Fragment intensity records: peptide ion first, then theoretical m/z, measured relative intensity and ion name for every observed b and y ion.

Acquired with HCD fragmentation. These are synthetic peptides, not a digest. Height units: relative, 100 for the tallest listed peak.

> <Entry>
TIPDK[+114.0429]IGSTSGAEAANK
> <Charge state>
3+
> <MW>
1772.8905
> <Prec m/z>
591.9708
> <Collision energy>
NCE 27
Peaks
- 780.39 : 100 y15^2
- 215.14 : 14 b2
- 992.46 : 14 y11
- 660.33 : 12 y7
- 747.36 : 10 y8
- 532.27 : 6 y5
- 261.16 : 4 y2
- 403.23 : 4 y4
- 603.31 : 4 y6
- 674.35 : 4 y13^2
- 1105.55 : 4 y12
- 332.19 : 3 y3
- 848.41 : 3 y9
- 935.44 : 3 y10
- 147.11 : 2 y1
- 374.19 : 2 y8^2
- 586.30 : 2 b11^2
- 731.86 : 2 y14^2
- 424.71 : 1 y9^2
- 514.27 : 1 b9^2
- 814.40 : 1 b16^2
END

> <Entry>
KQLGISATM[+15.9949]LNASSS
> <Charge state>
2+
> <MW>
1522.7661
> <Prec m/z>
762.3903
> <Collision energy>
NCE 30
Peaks
- 622.84 : 100 b12^2
- 540.35 : 87 b5
- 946.50 : 57 b9
- 193.08 : 42 y2
- 1059.59 : 31 b10
- 370.24 : 29 b3
- 698.42 : 28 b7
- 587.32 : 24 b11^2
- 799.47 : 24 b8
- 1173.63 : 20 b11
- 280.11 : 19 y3
- 627.38 : 19 b6
- 473.75 : 17 b9^2
- 1244.67 : 17 b12
- 257.16 : 11 b2
- 427.27 : 11 b4
- 530.30 : 10 b10^2
- 351.15 : 8 y4
- 465.19 : 7 y5
- 666.35 : 7 b13^2
- 106.05 : 6 y1
- 1331.70 : 5 b13
- 984.43 : 4 y10
- 725.31 : 3 y7
- 400.24 : 2 b8^2
END

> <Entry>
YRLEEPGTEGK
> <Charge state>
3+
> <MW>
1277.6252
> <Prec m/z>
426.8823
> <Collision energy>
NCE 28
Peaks
- 294.65 : 100 y6^2
- 691.34 : 87 b5
- 562.30 : 83 b4
- 588.30 : 80 y6
- 491.25 : 51 y5
- 204.13 : 26 y2
- 320.17 : 18 b2
- 217.13 : 14 b3^2
- 333.18 : 14 y3
- 433.26 : 14 b3
- 434.22 : 14 y4
- 346.17 : 11 b5^2
- 281.65 : 10 b4^2
- 147.11 : 9 y1
- 717.34 : 1 y7
END

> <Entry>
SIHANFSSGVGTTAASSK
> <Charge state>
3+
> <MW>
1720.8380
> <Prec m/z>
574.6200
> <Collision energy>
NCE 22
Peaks
- 722.37 : 100 y8
- 901.42 : 52 b9
- 564.30 : 21 y6
- 665.35 : 21 y7
- 500.75 : 19 b10^2
- 451.21 : 14 b9^2
- 1000.48 : 12 b10
- 463.25 : 9 y5
- 670.33 : 8 b6
- 757.36 : 8 b7
- 529.26 : 7 b11^2
- 844.39 : 7 b8
- 878.46 : 7 y10
- 965.49 : 7 y11
- 821.44 : 6 y9
- 321.18 : 5 y3
- 392.21 : 5 y4
- 411.22 : 5 y9^2
- 333.18 : 3 y7^2
- 579.78 : 3 b12^2
- 147.11 : 2 y1
- 379.19 : 2 b7^2
- 439.73 : 2 y10^2
- 483.25 : 2 y11^2
- 523.26 : 2 b5
- 1057.51 : 2 b11
- 338.18 : 1 b3
- 361.69 : 1 y8^2
- 409.22 : 1 b4
- 657.32 : 1 y14^2
END

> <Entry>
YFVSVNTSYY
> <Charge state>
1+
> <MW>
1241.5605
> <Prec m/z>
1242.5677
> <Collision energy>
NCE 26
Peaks
- 311.14 : 100 b2
- 497.24 : 96 b4
- 647.27 : 77 y5
- 811.40 : 67 b7
- 410.21 : 60 b3
- 710.35 : 58 b6
- 1061.49 : 50 b9
- 898.43 : 48 b8
- 596.31 : 46 b5
- 746.34 : 35 y6
- 345.14 : 25 y2
- 932.44 : 23 y8
- 432.18 : 21 y3
- 833.37 : 21 y7
- 533.22 : 15 y4
END

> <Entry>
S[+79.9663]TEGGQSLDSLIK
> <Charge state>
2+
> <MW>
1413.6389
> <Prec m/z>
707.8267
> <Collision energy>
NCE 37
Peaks
- 1017.56 : 100 y10
- 147.11 : 75 y1
- 775.46 : 75 y7
- 260.20 : 60 y2
- 460.31 : 53 y4
- 575.34 : 39 y5
- 960.54 : 39 y9
- 688.42 : 23 y6
- 903.51 : 14 y8
- 373.28 : 12 y3
- 1146.60 : 12 y11
- 269.05 : 7 b2
END

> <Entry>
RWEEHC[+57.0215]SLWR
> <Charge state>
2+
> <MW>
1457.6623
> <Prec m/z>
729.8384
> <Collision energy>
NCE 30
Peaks
- 175.12 : 100 y1
- 1302.57 : 58 y9
- 601.27 : 52 b4
- 858.40 : 52 y6
- 1284.56 : 41 b9
- 549.74 : 39 b8^2
- 987.45 : 33 y7
- 1098.48 : 33 b8
- 493.20 : 25 b7^2
- 472.23 : 21 b3
- 651.79 : 16 y9^2
- 1116.49 : 13 y8
- 449.68 : 10 b6^2
- 642.78 : 10 b9^2
- 738.33 : 9 b5
- 361.20 : 8 y2
END

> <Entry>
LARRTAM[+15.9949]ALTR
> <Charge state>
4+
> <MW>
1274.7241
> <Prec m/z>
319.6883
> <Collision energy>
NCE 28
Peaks
- 276.17 : 100 y2
- 335.21 : 81 b6^2
- 408.73 : 50 b7^2
- 444.25 : 21 b8^2
- 389.25 : 18 y3
- 175.12 : 17 y1
- 299.69 : 8 b5^2
- 460.29 : 6 y4
- 272.82 : 5 b7^3
- 223.81 : 3 b6^3
- 388.22 : 3 y10^3
END

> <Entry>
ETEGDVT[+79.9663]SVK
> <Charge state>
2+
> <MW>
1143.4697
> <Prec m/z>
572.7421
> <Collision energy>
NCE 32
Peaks
- 785.34 : 100 y7
- 147.11 : 54 y1
- 231.10 : 40 b2
- 914.39 : 37 y8
- 333.21 : 29 y3
- 728.32 : 23 y6
- 613.30 : 22 y5
- 246.18 : 13 y2
END

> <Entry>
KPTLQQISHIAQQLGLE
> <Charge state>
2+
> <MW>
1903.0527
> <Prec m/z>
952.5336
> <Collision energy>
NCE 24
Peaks
- 879.01 : 100 b16^2
- 793.95 : 80 b14^2
- 822.47 : 64 b15^2
- 737.41 : 55 b13^2
- 559.31 : 12 y5
- 1146.66 : 12 b10
- 673.38 : 10 b12^2
- 758.40 : 10 y7
- 809.49 : 9 b7
- 431.25 : 8 y4
- 1217.70 : 8 b11
- 226.15 : 7 b2
- 687.37 : 7 y6
- 1095.58 : 7 y10
- 888.49 : 5 y16^2
- 896.52 : 5 b8
- 1033.58 : 5 b9
- 1345.76 : 5 b12
- 440.29 : 3 b4
- 568.35 : 3 b5
- 609.35 : 3 b11^2
- 871.49 : 3 y8
- 1008.55 : 3 y9
- 148.06 : 2 y1
- 261.14 : 2 y2
- 318.17 : 2 y3
- 696.40 : 2 b6
- 517.29 : 1 b9^2
- 1208.66 : 1 y11
- 1336.72 : 1 y12
END

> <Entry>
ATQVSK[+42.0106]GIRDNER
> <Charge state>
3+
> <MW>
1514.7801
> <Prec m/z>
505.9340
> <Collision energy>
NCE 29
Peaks
- 608.33 : 100 y10^2
- 672.35 : 100 y11^2
- 558.79 : 75 y9^2
- 430.22 : 13 y7^2
- 173.09 : 11 b2
- 515.28 : 9 y8^2
- 722.88 : 7 y12^2
- 418.20 : 5 y3
- 175.12 : 4 y1
- 301.15 : 4 b3
- 345.17 : 2 y5^2
- 401.71 : 1 y6^2
- 533.23 : 1 y4
- 714.38 : 1 b7
END

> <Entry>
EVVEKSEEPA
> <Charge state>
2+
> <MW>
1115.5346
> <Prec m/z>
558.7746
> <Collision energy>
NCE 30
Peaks
- 187.11 : 100 y2
- 888.43 : 21 y8
- 229.12 : 20 b2
- 789.36 : 15 y7
- 930.44 : 13 b8
- 660.32 : 9 y6
- 328.19 : 3 b3
- 444.72 : 3 y8^2
- 672.36 : 3 b6
- 801.40 : 3 b7
- 457.23 : 2 b4
END